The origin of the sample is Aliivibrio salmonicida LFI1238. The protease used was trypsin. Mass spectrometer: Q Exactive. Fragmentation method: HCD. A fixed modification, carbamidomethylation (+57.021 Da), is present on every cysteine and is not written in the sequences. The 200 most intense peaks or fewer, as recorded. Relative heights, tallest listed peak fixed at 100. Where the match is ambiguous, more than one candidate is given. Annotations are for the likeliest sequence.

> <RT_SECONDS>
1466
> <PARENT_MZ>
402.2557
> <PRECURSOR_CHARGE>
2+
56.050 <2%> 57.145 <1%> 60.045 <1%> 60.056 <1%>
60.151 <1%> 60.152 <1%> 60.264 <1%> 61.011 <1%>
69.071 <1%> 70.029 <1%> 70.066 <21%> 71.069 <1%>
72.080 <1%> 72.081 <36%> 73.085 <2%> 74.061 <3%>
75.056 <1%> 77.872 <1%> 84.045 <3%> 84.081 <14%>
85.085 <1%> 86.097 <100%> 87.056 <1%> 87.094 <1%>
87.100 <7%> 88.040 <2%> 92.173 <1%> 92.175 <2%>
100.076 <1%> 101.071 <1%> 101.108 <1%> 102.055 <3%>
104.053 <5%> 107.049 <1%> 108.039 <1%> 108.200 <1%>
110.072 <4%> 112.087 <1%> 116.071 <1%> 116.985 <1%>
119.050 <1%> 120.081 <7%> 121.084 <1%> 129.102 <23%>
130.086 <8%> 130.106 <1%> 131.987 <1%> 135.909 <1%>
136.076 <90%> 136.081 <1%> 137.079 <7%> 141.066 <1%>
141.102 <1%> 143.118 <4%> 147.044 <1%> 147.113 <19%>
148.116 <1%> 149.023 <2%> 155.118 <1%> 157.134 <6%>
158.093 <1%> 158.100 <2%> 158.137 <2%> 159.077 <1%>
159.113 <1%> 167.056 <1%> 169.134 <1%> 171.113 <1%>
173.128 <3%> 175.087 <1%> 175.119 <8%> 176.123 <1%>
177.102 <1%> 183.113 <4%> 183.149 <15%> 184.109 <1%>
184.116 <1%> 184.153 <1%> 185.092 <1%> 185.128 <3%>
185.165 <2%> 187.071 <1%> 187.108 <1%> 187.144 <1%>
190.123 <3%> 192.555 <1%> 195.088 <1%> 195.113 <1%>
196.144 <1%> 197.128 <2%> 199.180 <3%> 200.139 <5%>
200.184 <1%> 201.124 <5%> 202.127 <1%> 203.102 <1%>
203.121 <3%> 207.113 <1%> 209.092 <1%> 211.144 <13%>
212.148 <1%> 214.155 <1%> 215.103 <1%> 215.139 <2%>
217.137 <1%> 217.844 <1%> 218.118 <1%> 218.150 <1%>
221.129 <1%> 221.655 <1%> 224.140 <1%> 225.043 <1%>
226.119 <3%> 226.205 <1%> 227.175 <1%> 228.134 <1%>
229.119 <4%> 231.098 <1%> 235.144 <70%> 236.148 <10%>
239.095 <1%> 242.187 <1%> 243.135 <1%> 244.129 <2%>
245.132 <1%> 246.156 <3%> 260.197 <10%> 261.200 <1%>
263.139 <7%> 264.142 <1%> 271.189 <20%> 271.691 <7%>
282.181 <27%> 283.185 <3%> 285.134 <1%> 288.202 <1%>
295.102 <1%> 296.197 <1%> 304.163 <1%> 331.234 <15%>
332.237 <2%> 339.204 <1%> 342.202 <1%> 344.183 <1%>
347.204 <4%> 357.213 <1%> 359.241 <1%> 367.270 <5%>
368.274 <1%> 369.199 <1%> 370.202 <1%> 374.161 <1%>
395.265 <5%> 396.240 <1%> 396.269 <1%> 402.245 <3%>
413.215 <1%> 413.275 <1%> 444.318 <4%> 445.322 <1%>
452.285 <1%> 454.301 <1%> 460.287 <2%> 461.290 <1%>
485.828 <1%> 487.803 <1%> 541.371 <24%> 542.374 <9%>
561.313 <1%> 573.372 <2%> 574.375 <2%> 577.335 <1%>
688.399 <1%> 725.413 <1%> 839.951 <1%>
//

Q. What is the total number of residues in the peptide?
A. It has 7 residues.

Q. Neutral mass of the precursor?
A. 802.497 Da; that is (m/z − 1.00728) times 2.

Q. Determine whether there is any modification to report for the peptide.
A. Modifications to report: none.

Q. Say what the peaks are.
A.
147.113	y1 +K
260.197	y2 +L
331.234	y3 +A
444.318	y4 +I
541.371	y5 +P
271.189	y5++
263.139	b2 +YV
129.102	y1-H2O
130.086	y1-NH3
242.187	y2-H2O
235.144	a2
157.134	int(IA-CO)
169.134	int(VP-CO)
183.149	int(PI-CO)
185.128	int(IA)
197.128	int(VP)
211.144	int(PI)
282.181	int(PIA)
395.265	int(PIAL)
70.066	imm(P)
72.081	imm(V)
84.081	imm(K-NH3)
86.097	imm(L/I)
101.108	imm(K)
136.076	imm(Y)
71.069	imm(P) isotope
73.085	imm(V) isotope
85.085	imm(K-NH3) isotope
87.100	imm(L/I) isotope
130.106	y1-H2O isotope
137.079	imm(Y) isotope
148.116	y1 isotope
158.137	int(IA-CO) isotope
184.153	int(PI-CO) isotope
212.148	int(PI) isotope
236.148	a2 isotope
261.200	y2 isotope
264.142	b2 isotope
271.691	y5++ isotope
283.185	int(PIA) isotope
332.237	y3 isotope
396.269	int(PIAL) isotope
445.322	y4 isotope
542.374	y5 isotope

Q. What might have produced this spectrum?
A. YVPIALK (prob. 0.99)
Likely also present: IDLIATR (2+, m/z 401.25): y1 175.119, b2 229.119, b3 342.202, y3 347.204, y4 460.287, y5 573.372, y6 688.399